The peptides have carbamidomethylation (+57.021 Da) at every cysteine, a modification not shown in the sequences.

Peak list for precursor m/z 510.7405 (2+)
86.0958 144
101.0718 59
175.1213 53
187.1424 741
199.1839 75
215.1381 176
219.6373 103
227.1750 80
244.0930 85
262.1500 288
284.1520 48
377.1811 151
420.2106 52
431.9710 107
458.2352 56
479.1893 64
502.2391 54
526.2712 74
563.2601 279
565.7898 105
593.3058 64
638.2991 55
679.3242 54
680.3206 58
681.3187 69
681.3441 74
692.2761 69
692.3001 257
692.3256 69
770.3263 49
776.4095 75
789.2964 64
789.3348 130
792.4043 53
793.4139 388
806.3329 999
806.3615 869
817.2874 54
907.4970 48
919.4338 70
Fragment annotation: y6 (806.3329), a2 (187.1424), y2 (262.1500), y4 (563.2601), y5 (692.3001), b2 (215.1381), y3 (377.1811), immonium L/I (86.0958), int NE (244.0930), y7 (919.4338), y1 (175.1213)
ID: TLNEWDSR (very strong)
PTMs: none
Monoisotopic mass: 1019.4672 Da
Error: -0.8 ppm
Matched intensity: 51%
Protein match: Eukaryotic translation initiation factor 3 subunit D (EIF3D, O15371)
Neutral mass: 1019.466 Da
Residues whose order the peaks leave open: none

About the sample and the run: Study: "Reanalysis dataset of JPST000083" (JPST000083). The material is from Homo sapiens. Conditions of this sample: strain: 414C2 induced pluripotent stem cell line; material: cells. The digesting enzyme was trypsin. Mass spectrometer used: TripleTOF 5600.